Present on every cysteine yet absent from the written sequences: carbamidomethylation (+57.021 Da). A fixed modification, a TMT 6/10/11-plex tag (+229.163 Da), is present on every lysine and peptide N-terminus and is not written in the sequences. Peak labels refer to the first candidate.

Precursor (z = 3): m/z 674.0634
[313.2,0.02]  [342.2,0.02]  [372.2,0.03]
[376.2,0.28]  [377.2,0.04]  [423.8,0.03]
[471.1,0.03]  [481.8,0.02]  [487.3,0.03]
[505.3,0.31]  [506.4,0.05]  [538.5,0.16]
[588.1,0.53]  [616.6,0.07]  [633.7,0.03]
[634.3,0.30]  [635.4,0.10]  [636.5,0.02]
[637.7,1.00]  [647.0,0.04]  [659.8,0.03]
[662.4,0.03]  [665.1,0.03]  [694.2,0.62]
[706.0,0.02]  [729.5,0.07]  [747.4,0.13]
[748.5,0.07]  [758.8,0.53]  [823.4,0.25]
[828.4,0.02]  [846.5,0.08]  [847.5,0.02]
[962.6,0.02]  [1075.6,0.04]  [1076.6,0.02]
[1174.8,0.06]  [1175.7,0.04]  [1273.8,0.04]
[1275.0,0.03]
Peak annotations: 376.2 y1 +K | 505.3 y2 +E | 634.3 y3 +E | 747.4 y4 +L | 846.5 y5 +V | 423.8 y5++ | 962.6 b7 | 1075.6 b8 +L | 538.5 b8++ | 1174.8 b9 +V | 588.1 b9++ | 1273.8 b10 +V | 637.7 b10++ | 694.2 b11++ +L | 758.8 b12++ +E | 823.4 b13++ +E | 487.3 y2-H2O | 729.5 y4-H2O | 377.2 y1 13C | 506.4 y2 13C | 635.4 y3 13C | 748.5 y4 13C | 847.5 y5 13C | 1076.6 b8 13C | 1175.7 b9 13C | 1275.0 b10 13C
Likeliest peptide: IQAAEYGLVVLEEK (prob. 0.99)
Mass error: +1.3 ppm
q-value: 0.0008
Source protein: Protein bicaudal D homolog 1 (BICD1, Q96G01)
Protein's organism: Homo sapiens
Stretches of unproven order: I1-G7

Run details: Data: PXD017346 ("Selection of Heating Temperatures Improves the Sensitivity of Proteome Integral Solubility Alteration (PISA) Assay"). The origin of the sample is Homo sapiens. Conditions of this sample: material: cell line lysate. Proteins were proteolysed with trypsin. Spectra from Orbitrap Fusion, fragmentation method CID. The fragment scans are low resolution (about ±0.5 m/z).